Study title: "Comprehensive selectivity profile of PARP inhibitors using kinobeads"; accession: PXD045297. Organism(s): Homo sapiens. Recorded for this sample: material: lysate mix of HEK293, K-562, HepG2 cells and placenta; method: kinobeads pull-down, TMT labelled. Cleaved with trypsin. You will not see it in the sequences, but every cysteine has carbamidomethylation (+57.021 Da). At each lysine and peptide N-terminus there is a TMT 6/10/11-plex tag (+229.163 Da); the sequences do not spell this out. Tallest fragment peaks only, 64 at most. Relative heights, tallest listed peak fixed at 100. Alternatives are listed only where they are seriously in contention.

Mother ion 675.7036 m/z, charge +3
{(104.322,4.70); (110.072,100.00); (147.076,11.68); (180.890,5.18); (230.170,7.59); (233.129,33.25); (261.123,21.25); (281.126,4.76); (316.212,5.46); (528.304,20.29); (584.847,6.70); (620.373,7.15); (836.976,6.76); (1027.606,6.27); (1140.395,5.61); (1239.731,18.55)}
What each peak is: y1 +Q (147.08), b7 2+ (528.30), b8 2+ +L (584.85), b9 +A (1239.73), b9 2+ (620.37), int. PY-CO (233.13), int. PY (261.12), immonium H (110.07), cleaved tag (230.17)
Candidate sequences:
1. RIEVEQALAHPYLEQ (80%)
Precursor neutral mass: 2024.089 Da